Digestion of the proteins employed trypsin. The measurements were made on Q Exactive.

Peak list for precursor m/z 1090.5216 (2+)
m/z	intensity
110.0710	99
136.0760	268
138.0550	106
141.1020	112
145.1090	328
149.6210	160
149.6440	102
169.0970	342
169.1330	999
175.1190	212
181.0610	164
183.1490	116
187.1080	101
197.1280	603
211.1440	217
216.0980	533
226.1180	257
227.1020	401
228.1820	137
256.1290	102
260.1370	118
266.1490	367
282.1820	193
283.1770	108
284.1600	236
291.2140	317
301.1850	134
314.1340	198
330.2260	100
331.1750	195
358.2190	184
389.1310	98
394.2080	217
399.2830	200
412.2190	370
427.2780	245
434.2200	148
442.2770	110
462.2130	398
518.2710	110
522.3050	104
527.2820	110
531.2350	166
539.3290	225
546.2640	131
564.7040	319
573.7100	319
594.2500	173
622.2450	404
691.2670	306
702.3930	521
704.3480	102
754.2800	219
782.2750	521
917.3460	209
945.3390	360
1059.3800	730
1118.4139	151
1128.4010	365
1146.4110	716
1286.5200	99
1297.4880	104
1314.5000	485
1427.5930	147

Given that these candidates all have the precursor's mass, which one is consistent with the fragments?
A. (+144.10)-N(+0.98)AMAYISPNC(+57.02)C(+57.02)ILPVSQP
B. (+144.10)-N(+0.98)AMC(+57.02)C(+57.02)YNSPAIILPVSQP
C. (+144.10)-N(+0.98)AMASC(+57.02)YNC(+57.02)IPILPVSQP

B. The counts of b and y ions that match are 5 for A, 11 for B and 5 for C.

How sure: confident, 99%
Interpreted peaks:
b7	1059.38
b8	1146.41
b5	782.28
b10	1314.50
b4	622.25
y2-NH3	227.10
b3	462.21
y4-H2O	412.22
int(PVS-H2O)	266.15
b8-H2O	1128.40
b6	945.34
cleaved tag	145.11
immonium Y	136.08
y2-H2O	226.12
int(PVS)	284.16
a5	754.28
a6	917.35
y3-NH3	314.13
b2	331.18
int(PAI)	282.18
a4	594.25
a8	1118.41
a3	434.22
b11	1427.59
b1	260.14
y5	527.28
b10-NH3	1297.49
int(SPA)	256.13